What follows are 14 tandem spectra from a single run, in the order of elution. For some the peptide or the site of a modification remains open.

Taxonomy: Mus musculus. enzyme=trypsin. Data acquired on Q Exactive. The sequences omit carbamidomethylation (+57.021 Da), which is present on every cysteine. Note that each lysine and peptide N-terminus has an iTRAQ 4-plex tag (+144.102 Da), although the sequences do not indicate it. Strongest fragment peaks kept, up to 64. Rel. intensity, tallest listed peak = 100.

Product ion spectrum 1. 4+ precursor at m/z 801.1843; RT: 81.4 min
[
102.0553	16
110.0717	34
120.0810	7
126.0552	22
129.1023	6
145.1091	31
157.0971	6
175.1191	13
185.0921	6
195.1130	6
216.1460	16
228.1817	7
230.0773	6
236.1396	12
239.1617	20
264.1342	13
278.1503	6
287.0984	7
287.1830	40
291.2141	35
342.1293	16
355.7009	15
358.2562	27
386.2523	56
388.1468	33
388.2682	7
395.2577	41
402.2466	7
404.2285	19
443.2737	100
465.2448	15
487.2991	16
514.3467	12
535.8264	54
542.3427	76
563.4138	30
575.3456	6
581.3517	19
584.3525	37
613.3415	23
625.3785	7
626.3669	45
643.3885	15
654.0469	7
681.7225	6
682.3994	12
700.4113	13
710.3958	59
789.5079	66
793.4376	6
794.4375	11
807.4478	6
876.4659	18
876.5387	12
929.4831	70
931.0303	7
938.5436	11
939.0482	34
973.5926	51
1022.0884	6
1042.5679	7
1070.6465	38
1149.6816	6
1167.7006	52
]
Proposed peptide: AAVGVTGNDITT(ph)PPNKEPPPSPEKK picked at isotope +1 [fairly high, 85%]; AAVGVTGNDIT(ph)TPPNKEPPPSPEKK picked at isotope +1 [very low, 15%]
Explained intensity: 81%
Precursor neutral mass: 3200.708 Da (M+1 peak)
Fragment assignments, taking the likeliest candidate:
mz,ion
102.06,imm(E)
129.10,VG-CO internal
145.11,whole tag
157.10,VG internal
185.09,PS internal
195.11,PP internal
216.15,b1
230.08,ND internal
287.10,GND internal
287.18,b2
291.21,y1
358.26,a3
386.25,b3
388.15,TGND internal
395.26,y4++
402.25,KE internal
443.27,b4
487.30,y6++
514.35,a5
535.83,y7++
542.34,b5
563.41,y2
575.35,y8-H2O++
581.35,PPNK internal
584.35,y8++
613.34,PNKE internal
625.38,b6-H2O
626.37,y13+++
643.39,b6
682.40,b7-H2O
700.41,b7
710.40,PPNKE internal
789.51,y4
807.45,PPNKEP internal
876.54,y5
929.48,b9
939.05,y13++
973.59,y6
1042.57,b10
1070.65,y7
1149.68,y8-H2O
1167.70,y8

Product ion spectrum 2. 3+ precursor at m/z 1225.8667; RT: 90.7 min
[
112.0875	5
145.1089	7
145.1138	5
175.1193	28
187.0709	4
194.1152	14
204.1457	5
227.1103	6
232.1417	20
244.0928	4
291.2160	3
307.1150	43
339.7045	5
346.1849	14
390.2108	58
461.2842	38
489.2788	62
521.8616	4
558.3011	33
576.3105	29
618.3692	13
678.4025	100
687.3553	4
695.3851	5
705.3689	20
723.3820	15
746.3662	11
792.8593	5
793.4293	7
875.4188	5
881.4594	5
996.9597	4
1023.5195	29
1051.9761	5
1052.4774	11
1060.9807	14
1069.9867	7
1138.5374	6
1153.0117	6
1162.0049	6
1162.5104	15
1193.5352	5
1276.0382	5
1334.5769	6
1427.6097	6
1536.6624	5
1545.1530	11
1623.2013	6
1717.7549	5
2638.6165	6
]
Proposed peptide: STGVSFWTQDSDENEQERQS(ph)DTEDGSSKR picked at isotope +2 [medium, 75%]; STGVSFWTQDS(ph)DENEQERQSDTEDGSSKR picked at isotope +2 [very low, 10%]
Precursor neutral mass: 3674.578 Da (M+2 peak)
Fragment assignments, taking the likeliest candidate:
mz,ion
112.09,imm(R-NH3)
145.11,whole tag
175.12,y1
204.15,a1
232.14,b1
244.09,QD internal
339.70,y5++
390.21,b3
461.28,a4
489.28,b4
558.30,b5-H2O
576.31,b5
678.40,y5
695.39,a6
705.37,b6-H2O
723.38,b6
746.37,y12-H3PO4++
793.43,y6
1023.52,y8
1060.98,y17-H3PO4++
1138.54,y9
1162.00,y19-H3PO4++
1162.51,y19-H3PO4++ isotope

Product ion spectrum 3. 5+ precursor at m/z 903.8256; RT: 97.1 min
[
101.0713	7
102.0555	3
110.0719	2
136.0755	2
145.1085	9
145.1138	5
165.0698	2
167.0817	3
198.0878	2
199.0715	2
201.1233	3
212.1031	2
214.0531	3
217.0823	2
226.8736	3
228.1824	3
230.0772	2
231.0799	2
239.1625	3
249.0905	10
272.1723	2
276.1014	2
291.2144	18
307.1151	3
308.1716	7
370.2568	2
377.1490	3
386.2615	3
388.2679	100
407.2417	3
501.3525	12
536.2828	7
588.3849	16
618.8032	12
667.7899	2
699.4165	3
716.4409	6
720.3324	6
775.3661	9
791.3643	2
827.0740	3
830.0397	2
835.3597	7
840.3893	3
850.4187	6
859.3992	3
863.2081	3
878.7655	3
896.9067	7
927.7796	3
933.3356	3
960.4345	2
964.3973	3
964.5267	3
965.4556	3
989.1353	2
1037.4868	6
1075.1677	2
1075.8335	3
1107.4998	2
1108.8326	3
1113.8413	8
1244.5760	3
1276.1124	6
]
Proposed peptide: YVES(ph)DDEKPTDENVNEKAATENSENDITM(ox)QSLPK picked at isotope +2 [low, 55%]; YVES(ph)DDEKPTDENVN(deam)EKAATENSENDITM(ox)QSLPK picked at isotope +1 [very low, 10%]; YVES(ph)DDEKPTDENVNEKAATEN(deam)SENDITM(ox)QSLPK picked at isotope +1 [very low, 10%]; YVES(ph)DDEKPTDENVNEKAATENSEN(deam)DITM(ox)QSLPK picked at isotope +1 [very low, 10%]
Precursor neutral mass: 4514.092 Da (M+2 peak)
Fragment assignments, taking the likeliest candidate:
mz,ion
101.07,imm(Q)
102.06,imm(E)
136.08,imm(Y)
145.11,whole tag
199.07,TD-H2O internal
201.12,SL internal
217.08,TD internal
230.08,ND internal
231.08,TM(ox)-H2O internal
249.09,TM(ox) internal
276.10,M(ox)Q internal
291.21,y1
308.17,b1
370.26,y2-H2O
377.15,TM(ox)Q internal
388.27,y2
407.24,b2
501.35,y3
536.28,b3
588.38,y4
618.80,b8-H3PO4++
667.79,b8++
699.42,y5-NH3
716.44,y5
720.33,b5-H3PO4
775.37,b11-H3PO4++
835.36,b6-H3PO4
859.40,b18+++
896.91,b13-H3PO4++
933.34,b6
964.40,b7-H3PO4
964.53,y7

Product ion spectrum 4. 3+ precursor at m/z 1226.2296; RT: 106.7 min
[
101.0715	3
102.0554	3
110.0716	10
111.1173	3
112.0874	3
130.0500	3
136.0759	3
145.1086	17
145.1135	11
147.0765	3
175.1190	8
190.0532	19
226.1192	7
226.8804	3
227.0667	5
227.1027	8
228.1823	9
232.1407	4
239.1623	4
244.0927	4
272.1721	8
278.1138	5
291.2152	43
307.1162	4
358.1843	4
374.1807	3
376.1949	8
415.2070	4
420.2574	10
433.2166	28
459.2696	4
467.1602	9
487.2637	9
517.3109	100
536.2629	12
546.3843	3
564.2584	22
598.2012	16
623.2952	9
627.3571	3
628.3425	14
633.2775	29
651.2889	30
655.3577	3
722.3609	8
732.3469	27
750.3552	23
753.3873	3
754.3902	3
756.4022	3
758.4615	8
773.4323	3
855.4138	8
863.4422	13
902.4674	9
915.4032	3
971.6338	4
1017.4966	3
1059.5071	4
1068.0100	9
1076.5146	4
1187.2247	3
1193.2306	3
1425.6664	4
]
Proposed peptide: SGSGMSVISSSSVDQRLPEEPSS(ph)EDEQQPEK picked at isotope +2 [low, 55%]; SGSGMSVISSSSVDQRLPEEPS(ph)SEDEQQPEK picked at isotope +2 [low, 45%]
Precursor neutral mass: 3675.667 Da (M+2 peak)
Fragment assignments, taking the likeliest candidate:
mz,ion
101.07,imm(Q)
102.06,imm(E)
112.09,imm(R-NH3)
145.11,whole tag
226.12,QP internal
227.10,PE internal
232.14,b1
244.09,DQ internal
291.22,y1
358.18,b3-H2O
376.19,b3
415.21,b4-H2O
420.26,y2
433.22,b4
517.31,y3
536.26,a5
564.26,b5
623.30,a6
627.36,y4-H2O
628.34,y4-NH3
633.28,b6-H2O
651.29,b6
722.36,a7
732.35,b7-H2O
750.36,b7
756.40,y5-NH3
773.43,y5
855.41,b16++
863.44,b8
902.47,y6
1017.50,y7
1076.51,y17-H3PO4++
1425.67,b14

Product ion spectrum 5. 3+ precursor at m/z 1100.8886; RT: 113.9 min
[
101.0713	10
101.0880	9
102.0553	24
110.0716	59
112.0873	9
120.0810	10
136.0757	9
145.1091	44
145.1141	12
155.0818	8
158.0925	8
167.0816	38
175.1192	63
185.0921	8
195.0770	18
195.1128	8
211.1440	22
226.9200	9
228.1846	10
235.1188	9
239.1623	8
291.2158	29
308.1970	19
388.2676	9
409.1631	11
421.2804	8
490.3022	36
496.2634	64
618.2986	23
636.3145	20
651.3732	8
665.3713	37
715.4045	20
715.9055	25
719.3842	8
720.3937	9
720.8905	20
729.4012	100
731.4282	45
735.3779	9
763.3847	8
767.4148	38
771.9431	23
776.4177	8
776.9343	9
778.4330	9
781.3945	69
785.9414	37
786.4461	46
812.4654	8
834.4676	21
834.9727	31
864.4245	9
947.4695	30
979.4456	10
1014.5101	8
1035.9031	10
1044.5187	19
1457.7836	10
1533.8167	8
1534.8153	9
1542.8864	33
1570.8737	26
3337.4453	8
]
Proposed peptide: AKQDLRAEEQLPPLLS(ph)PPS(ph)PSTPHSR picked at isotope +1 [fairly high, 85%]
Explained intensity: 68%
Precursor neutral mass: 3299.644 Da (M+1 peak)
Fragment assignments:
mz,ion
101.07,imm(Q)
102.06,imm(E)
110.07,imm(H)
112.09,imm(R-NH3)
145.11,whole tag
158.09,y1-NH3
167.08,PS-H2O internal
175.12,y1
185.09,PS internal
195.11,PP internal
211.14,LP internal
235.12,PH internal
308.20,LPP internal
421.28,LPPL internal
496.26,y4
665.37,b9++
720.39,b10-H2O++
720.89,b10-NH3++
729.40,b10++
731.43,b4
763.38,y7-H2O
776.93,b11-H2O++
781.39,y7
785.94,b11++
786.45,b11++ isotope
834.47,b12++
834.97,b12++ isotope
947.47,y9-H3PO4
1044.52,y10-H3PO4
1457.78,b10
1542.89,a11
1570.87,b11

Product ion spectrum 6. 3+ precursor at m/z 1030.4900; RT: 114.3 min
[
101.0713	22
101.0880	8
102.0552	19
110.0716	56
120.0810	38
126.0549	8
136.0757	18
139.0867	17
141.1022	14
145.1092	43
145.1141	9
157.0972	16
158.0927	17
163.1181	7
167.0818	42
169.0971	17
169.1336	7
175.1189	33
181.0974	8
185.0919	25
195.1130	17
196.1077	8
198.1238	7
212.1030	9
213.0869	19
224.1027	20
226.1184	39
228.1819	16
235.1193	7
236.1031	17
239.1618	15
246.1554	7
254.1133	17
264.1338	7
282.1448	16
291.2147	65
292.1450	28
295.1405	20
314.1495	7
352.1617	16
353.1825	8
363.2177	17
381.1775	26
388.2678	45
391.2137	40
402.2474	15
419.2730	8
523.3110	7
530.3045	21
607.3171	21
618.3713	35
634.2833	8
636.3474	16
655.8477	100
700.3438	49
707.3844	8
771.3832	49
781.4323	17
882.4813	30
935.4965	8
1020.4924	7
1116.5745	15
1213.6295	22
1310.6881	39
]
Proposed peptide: M(ox)VPPDAPS(ph)SVSTGSPQPPSFTYAQQK picked at isotope +1 [very low, 35%]; M(ox)VPPDAPSS(ph)VSTGSPQPPSFTYAQQK picked at isotope +1 [very low, 25%]; M(ox)VPPDAPSSVSTGS(ph)PQPPSFTYAQQK picked at isotope +1 [very low, 15%]; M(ox)VPPDAPSSVS(ph)TGSPQPPSFTYAQQK picked at isotope +1 [very low, 5%]
Precursor neutral mass: 3088.448 Da (M+1 peak)
Fragment assignments, taking the likeliest candidate:
mz,ion
101.07,imm(Q)
120.08,imm(F)
136.08,imm(Y)
141.10,AP-CO internal
145.11,whole tag
157.10,SP-CO internal
167.08,SP-H2O internal
169.10,AP internal
185.09,SP internal
195.11,PP internal
198.12,PQ-CO internal
213.09,PD internal
226.12,PQ internal
264.13,PPS-H2O internal
282.14,PPS internal
291.21,y1
292.15,b1
363.22,a2
381.18,PPDA internal
391.21,b2
402.25,y2-NH3
419.27,y2
530.30,y3-NH3
607.32,y9++
618.37,y4
636.35,b5-CH4SO
655.85,y10++
700.34,b5
707.38,b6-CH4SO
771.38,b6
781.43,y5
882.48,y6
1116.57,y8
1213.63,y9
1310.69,y10

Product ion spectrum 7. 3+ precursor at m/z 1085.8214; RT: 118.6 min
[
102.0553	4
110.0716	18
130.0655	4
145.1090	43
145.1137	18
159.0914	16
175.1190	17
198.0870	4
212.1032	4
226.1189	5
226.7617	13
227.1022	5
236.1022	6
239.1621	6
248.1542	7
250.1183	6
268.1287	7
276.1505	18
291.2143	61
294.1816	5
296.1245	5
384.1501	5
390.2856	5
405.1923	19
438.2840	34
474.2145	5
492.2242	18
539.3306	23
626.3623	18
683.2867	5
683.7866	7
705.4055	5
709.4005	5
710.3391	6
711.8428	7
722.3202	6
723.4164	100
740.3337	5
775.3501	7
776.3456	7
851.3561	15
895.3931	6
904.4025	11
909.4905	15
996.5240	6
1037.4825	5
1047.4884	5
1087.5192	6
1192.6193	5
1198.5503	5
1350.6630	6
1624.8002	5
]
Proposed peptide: MESTEENEDRLATSS(ph)PEQSWPSTFK picked at isotope +1 [medium, 70%]; MESTEENEDRLATS(ph)SPEQSWPSTFK picked at isotope +1 [very low, 15%]; MESTEENEDRLAT(ph)SSPEQSWPSTFK picked at isotope +1 [very low, 10%]
Precursor neutral mass: 3254.442 Da (M+1 peak)
Fragment assignments, taking the likeliest candidate:
mz,ion
102.06,imm(E)
145.11,whole tag
159.09,imm(W)
227.10,PE internal
248.15,a1
276.15,b1
291.21,y1
405.19,b2
438.28,y2
474.21,b3-H2O
492.22,b3
539.33,y3
626.36,y4
683.29,b10++
683.79,b10++ isotope
705.41,y5-H2O
722.32,b5
723.42,y5
775.35,b12++
851.36,b6
909.49,y6
996.52,y7

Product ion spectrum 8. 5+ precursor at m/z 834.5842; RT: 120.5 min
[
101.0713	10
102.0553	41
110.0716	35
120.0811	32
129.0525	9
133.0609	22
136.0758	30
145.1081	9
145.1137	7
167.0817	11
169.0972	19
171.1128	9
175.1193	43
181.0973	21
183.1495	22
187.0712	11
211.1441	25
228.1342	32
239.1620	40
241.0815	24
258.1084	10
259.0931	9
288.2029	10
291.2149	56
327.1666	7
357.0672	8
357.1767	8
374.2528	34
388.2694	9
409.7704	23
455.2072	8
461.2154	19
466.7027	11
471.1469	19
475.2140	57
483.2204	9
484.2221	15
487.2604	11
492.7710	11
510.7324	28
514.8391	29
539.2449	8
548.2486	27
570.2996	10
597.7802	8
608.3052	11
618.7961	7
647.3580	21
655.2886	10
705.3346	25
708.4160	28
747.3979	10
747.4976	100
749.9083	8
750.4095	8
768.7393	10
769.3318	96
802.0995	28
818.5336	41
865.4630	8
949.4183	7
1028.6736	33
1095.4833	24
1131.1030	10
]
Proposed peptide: YM(ox)AENPTAGVVQEEEEDNLEYDS(ph)DGNPIAPSKK picked at isotope +1 [medium, 70%]; YM(ox)AENPTAGVVQEEEEDNLEY(ph)DSDGNPIAPSKK picked at isotope +1 [very low, 10%]
Precursor neutral mass: 4167.885 Da (M+1 peak)
Fragment assignments, taking the likeliest candidate:
mz,ion
101.07,imm(Q)
102.06,imm(E)
136.08,imm(Y)
145.11,whole tag
228.13,AGV internal
291.21,y1
327.17,PTAG internal
357.18,VQE internal
374.25,y4++
409.77,y5++
455.21,b2
514.84,y7++
655.29,b4
705.33,b5-CH4SO
747.50,y4
749.91,y12-H3PO4++
750.41,y12-H3PO4++ isotope
769.33,b5
818.53,y5
949.42,b7-H2O
1028.67,y7
1095.48,b9

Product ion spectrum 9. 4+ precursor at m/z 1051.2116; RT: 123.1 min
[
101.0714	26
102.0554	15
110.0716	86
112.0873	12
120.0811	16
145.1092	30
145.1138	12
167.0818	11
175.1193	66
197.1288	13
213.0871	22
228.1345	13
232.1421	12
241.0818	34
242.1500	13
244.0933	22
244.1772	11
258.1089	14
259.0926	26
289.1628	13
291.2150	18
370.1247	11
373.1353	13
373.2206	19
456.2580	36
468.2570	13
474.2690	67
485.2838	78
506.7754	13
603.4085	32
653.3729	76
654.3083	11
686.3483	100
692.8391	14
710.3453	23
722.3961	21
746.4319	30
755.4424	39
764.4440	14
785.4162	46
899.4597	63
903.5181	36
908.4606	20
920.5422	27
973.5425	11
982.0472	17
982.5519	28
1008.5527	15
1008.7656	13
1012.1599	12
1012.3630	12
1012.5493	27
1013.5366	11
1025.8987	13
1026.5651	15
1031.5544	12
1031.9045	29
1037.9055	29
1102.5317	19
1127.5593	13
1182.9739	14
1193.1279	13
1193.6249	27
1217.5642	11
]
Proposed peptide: VETPDVNLDQEEEIQMETDEGQGGVNGHADS(ph)PAPVNR picked at isotope +1 [fairly high, 90%]
Explained intensity: 63%
Precursor neutral mass: 4200.817 Da (M+1 peak)
Fragment assignments:
mz,ion
101.07,imm(Q)
102.06,imm(E)
110.07,imm(H)
112.09,imm(R-NH3)
145.11,whole tag
175.12,y1
197.13,PV internal
213.09,PD internal
228.13,NL internal
241.08,EE-H2O internal
242.15,IQ internal
244.09,DQ internal
244.18,b1
258.11,QE internal
259.09,EE internal
289.16,y2
373.14,DQE internal
373.22,b2
456.26,b3-H2O
468.26,y4-NH3
474.27,b3
485.28,y4
653.37,y6
654.31,PDVNLD internal
686.35,b5
722.40,y7-H3PO4
785.42,b6
899.46,b7
908.46,y9-H3PO4
1012.55,b8
1102.53,y11-H3PO4

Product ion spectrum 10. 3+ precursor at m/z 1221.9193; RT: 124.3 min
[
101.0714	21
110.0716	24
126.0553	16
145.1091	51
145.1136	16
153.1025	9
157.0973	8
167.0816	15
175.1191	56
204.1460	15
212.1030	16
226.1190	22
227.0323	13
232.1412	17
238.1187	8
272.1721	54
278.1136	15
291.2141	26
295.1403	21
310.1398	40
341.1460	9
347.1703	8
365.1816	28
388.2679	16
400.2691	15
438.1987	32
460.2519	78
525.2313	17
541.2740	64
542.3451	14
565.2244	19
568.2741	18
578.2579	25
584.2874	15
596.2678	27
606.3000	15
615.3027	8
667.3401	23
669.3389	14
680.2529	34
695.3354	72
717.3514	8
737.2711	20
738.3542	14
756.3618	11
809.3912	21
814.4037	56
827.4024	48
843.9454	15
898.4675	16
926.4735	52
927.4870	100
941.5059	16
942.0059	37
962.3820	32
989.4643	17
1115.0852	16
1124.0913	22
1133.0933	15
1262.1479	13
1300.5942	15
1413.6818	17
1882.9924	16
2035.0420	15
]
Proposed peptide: SPPDQSAVPNT(ph)PPST(ph)PVKLEEDLPQEPTSR picked at isotope +2 [low, 55%]; SPPDQSAVPNT(ph)PPS(ph)TPVKLEEDLPQEPTSR picked at isotope +2 [very low, 25%]; SPPDQSAVPNTPPS(ph)T(ph)PVKLEEDLPQEPTSR picked at isotope +2 [very low, 5%]
Precursor neutral mass: 3662.736 Da (M+2 peak)
Fragment assignments, taking the likeliest candidate:
mz,ion
101.07,imm(Q)
145.11,whole tag
175.12,y1
204.15,a1
232.14,b1
310.14,PPD internal
341.15,PDQ internal
438.20,PPDQ internal
460.25,y4
525.23,PPDQS internal
541.27,b4
596.27,PPDQSA internal
669.34,b5
717.35,y6
738.35,b6-H2O
756.36,b6
809.39,b7-H2O
814.40,y7
827.40,b7
926.47,b8
927.49,y8
941.51,y15++
942.01,y15++ isotope
1300.59,y11
1413.68,y12

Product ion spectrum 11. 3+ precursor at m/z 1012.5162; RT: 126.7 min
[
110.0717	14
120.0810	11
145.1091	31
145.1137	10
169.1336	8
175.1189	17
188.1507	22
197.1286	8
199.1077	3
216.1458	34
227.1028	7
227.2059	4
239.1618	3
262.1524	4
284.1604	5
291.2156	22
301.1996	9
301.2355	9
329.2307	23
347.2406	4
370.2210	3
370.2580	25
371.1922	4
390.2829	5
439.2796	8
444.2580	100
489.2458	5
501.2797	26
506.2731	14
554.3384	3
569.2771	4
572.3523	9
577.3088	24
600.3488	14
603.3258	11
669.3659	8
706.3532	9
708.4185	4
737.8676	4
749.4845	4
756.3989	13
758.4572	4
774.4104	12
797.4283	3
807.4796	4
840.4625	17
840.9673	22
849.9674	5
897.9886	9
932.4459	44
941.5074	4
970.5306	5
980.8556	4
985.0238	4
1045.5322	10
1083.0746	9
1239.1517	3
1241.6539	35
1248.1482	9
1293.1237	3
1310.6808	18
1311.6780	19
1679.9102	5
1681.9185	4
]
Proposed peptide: ALN(deam)GVS(ph)SPVSSNPKSPVLPEEAPFSR [fairly high, 90%]
Explained intensity: 78%
Precursor neutral mass: 3034.527 Da
Fragment assignments:
mz,ion
120.08,imm(F)
145.11,whole tag
169.13,PV-CO internal
175.12,y1
188.15,a1
197.13,PV internal
199.11,PE-CO internal
216.15,b1
227.10,PE internal
262.15,y2
284.16,SPV internal
301.24,a2
329.23,b2
370.26,PK internal
371.19,SPVS internal
444.26,b3
489.25,y4-NH3
501.28,b4
506.27,y4
554.34,PKSP internal
572.35,a5
577.31,y5
600.35,b5
669.37,b6-H3PO4
706.35,y6
756.40,b7-H3PO4
840.46,y14-H2O++
840.97,y14-H2O++ isotope
897.99,y15-NH3++
932.45,y8
1045.53,y9
1083.07,y19-NH3++
1241.65,y11
1310.68,y12-H2O
1311.68,y12-H2O isotope

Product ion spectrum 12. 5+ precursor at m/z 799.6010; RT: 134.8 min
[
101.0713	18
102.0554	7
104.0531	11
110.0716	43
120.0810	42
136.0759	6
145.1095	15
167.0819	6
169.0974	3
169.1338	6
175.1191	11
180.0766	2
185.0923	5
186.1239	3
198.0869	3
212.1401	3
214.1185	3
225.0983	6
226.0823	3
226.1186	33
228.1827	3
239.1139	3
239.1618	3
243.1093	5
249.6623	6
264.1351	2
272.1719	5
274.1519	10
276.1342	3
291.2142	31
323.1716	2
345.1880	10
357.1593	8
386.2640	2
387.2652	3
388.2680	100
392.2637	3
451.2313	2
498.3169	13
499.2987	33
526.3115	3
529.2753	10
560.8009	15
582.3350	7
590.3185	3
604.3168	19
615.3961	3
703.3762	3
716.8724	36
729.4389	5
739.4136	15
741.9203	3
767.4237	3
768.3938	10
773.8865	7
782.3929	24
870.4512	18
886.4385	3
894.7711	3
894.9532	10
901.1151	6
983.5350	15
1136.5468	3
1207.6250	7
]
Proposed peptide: EAPSPLMIHSPQM(ox)PQFQSLTHQS(ph)PPQQNVQPK picked at isotope +2 [medium, 70%]; EAPSPLMIHSPQM(ox)PQFQS(ph)LTHQSPPQQNVQPK picked at isotope +2 [very low, 10%]; EAPSPLMIHSPQM(ox)PQFQSLT(ph)HQSPPQQNVQPK picked at isotope +2 [very low, 5%]
Precursor neutral mass: 3992.969 Da (M+2 peak)
Fragment assignments, taking the likeliest candidate:
mz,ion
101.07,imm(Q)
102.06,imm(E)
104.05,imm(M)
110.07,imm(H)
120.08,imm(F)
145.11,whole tag
167.08,PS-H2O internal
169.10,AP internal
185.09,PS internal
186.12,y2-NH3++
214.12,NV internal
225.10,HS internal
226.12,PQ internal
239.11,TH internal
243.11,QN internal
274.15,b1
276.13,QF internal
291.21,y1
323.17,PPQ internal
345.19,b2
388.27,y2
451.23,PPQQ internal
498.32,y3-H2O
499.30,y3-NH3
529.28,b4
560.80,b9++
604.32,b10++
615.40,y4
716.87,b12++
729.44,y5
739.41,b6
870.45,b7
983.54,b8
1207.63,b10

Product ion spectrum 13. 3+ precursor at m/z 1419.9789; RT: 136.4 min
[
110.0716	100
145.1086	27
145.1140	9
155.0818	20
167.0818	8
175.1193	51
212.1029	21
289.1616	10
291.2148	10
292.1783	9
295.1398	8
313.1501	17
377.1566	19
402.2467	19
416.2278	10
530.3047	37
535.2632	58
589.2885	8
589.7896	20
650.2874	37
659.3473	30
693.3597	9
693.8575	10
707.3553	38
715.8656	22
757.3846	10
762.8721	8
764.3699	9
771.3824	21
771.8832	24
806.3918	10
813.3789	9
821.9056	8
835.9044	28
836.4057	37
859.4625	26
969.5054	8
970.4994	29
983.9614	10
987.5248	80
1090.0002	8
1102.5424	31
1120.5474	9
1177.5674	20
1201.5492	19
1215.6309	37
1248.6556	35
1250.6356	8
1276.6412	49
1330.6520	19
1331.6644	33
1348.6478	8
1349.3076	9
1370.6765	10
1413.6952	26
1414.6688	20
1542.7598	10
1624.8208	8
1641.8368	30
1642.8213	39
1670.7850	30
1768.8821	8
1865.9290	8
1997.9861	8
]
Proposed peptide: FQDDRVTNGVHQEPNTGSS(ph)PGS(ph)PTLDIDQSIEQLNR picked at isotope +2 [very low, 30%]; FQDDRVTNGVHQEPNTGS(ph)S(ph)PGSPTLDIDQSIEQLNR picked at isotope +2 [very low, 20%]; FQDDRVTNGVHQEPNTGS(ph)SPGS(ph)PTLDIDQSIEQLNR picked at isotope +2 [very low, 15%]; FQDDRVTNGVHQEPNT(ph)GSS(ph)PGSPTLDIDQSIEQLNR picked at isotope +2 [very low, 15%]
Precursor neutral mass: 4256.915 Da (M+2 peak)
Fragment assignments, taking the likeliest candidate:
mz,ion
110.07,imm(H)
145.11,whole tag
155.08,PG internal
175.12,y1
212.10,PN internal
289.16,y2
292.18,b1
295.14,PNT-H2O internal
313.15,PNT internal
402.25,y3
530.30,y4
535.26,b3
589.29,b9++
589.79,b9++ isotope
650.29,b4
659.35,y5
707.36,b11++
762.87,b12-NH3++
771.38,b12++
771.88,b12++ isotope
806.39,b5
835.90,b13++
836.41,b13++ isotope
859.46,y7
969.51,y8-H2O
970.50,y8-NH3
987.52,y8
1102.54,y9
1120.55,b8
1177.57,b9
1215.63,y10
1276.64,b10
1330.65,y11
1331.66,y11 isotope
1413.70,b11
1624.82,y14-NH3
1641.84,y14
1670.79,b13

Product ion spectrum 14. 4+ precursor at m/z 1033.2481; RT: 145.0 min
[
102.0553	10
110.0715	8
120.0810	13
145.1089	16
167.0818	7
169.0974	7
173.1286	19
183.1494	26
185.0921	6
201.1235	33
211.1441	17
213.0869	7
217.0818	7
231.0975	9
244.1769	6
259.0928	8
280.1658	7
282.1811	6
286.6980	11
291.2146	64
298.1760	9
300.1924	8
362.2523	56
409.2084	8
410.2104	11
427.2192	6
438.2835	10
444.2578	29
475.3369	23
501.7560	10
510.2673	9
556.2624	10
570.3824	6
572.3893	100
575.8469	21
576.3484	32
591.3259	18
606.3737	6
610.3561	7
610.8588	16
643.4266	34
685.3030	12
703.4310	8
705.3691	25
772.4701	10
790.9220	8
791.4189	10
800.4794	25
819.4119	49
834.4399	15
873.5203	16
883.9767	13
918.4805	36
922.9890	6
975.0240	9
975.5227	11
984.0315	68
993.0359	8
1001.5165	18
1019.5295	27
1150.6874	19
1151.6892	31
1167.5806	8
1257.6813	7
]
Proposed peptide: VAEFNNVTPLS(ph)EEEVTSVKDM(ox)S(ph)PSAETEAPLAK picked at isotope +2 [very low, 30%]; VAEFNNVTPLSEEEVTS(ph)VKDM(ox)S(ph)PSAETEAPLAK picked at isotope +2 [very low, 25%]; VAEFNNVTPLSEEEVT(ph)SVKDM(ox)S(ph)PSAETEAPLAK picked at isotope +2 [very low, 15%]; VAEFNNVTPLS(ph)EEEVTS(ph)VKDM(ox)SPSAETEAPLAK picked at isotope +2 [very low, 5%]
Precursor neutral mass: 4128.963 Da (M+2 peak)
Fragment assignments, taking the likeliest candidate:
mz,ion
102.06,imm(E)
120.08,imm(F)
145.11,whole tag
167.08,PS-H2O internal
169.10,AP internal
173.13,VT-CO internal
183.15,PL-CO internal
185.09,PS internal
201.12,VT internal
211.14,PL internal
213.09,ET-H2O internal
231.10,ET internal
244.18,b1
259.09,EE internal
280.17,VTP-H2O internal
282.18,APL internal
286.70,y4++
291.21,y1
298.18,VTP internal
362.25,y2
444.26,b3
475.34,y3
572.39,y4
591.33,b4
643.43,y5
705.37,b5
772.47,y6
791.42,a6
819.41,b6
873.52,y7
918.48,b7
1001.52,b8-H2O
1019.53,b8
1257.68,y11